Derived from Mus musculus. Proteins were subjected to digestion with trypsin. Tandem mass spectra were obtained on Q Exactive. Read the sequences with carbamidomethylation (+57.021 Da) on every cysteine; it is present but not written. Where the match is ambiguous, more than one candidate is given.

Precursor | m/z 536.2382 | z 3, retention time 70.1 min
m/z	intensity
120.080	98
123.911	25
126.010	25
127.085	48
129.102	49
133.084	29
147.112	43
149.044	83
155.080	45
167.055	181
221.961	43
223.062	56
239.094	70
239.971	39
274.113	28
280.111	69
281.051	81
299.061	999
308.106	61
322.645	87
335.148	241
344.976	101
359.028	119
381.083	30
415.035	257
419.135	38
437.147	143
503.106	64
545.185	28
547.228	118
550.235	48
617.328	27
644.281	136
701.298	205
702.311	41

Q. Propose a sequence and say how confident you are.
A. CFELQEVGPPDCR
Probability correct: 0.99
Not ruled out: none found

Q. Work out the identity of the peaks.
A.
| m/z | ion |
|---|---|
| 120.080 | immonium F |
| 280.111 | a2+ |
| 308.106 | b2+ |
| 322.645 | y5++ |
| 335.148 | y2+ |
| 419.135 | b3-H2O+ |
| 437.147 | b3+ |
| 547.228 | y4+ |
| 550.235 | b4+ |
| 644.281 | y5+ |
| 701.298 | y6+ |

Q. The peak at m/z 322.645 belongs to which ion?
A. Ion: y5++. m/z: 322.645. Corresponds to the last 5 residues (PPDCR), charge 2+.